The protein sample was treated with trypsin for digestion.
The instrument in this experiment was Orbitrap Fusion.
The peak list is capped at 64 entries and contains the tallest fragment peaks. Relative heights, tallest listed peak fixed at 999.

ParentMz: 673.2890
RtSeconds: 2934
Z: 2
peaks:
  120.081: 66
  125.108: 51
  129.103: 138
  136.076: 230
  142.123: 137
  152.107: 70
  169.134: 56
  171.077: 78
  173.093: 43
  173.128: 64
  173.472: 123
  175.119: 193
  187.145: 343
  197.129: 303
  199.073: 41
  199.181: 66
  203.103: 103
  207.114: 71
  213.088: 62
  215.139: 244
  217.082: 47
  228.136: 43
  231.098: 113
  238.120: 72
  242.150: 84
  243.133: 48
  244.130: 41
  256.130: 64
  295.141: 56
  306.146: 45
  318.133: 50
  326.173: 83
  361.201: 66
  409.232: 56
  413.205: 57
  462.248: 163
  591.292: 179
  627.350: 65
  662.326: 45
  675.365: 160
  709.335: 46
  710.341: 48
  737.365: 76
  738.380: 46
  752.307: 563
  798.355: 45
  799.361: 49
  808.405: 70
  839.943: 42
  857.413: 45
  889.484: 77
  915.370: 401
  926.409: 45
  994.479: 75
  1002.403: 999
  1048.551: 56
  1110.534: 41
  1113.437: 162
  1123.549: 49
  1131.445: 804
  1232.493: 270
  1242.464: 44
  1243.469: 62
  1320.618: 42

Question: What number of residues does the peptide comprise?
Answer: 10 amino acid residues.

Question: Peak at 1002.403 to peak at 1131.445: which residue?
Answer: The interval measures 129.042 and matches glutamate (E), residue mass 129.043.

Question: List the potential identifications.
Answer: LTESYC[Carboxymethyl]ETWR
Probability correct: 99%

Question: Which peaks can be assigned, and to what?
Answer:
175.119 y1+
361.201 y2+
462.248 y3+
591.292 y4+
752.307 y5+
915.370 y6+
1002.403 y7+
1131.445 y8+
1232.493 y9+
215.139 b2+
1113.437 y8-H2O+
197.129 b2-H2O+
326.173 b3-H2O+
413.205 b4-H2O+
187.145 a2+
199.073 internal ES-H2O
203.103 internal TE-CO
213.088 internal TE-H2O
217.082 internal ES
231.098 internal TE
318.133 internal TES
136.076 immonium Y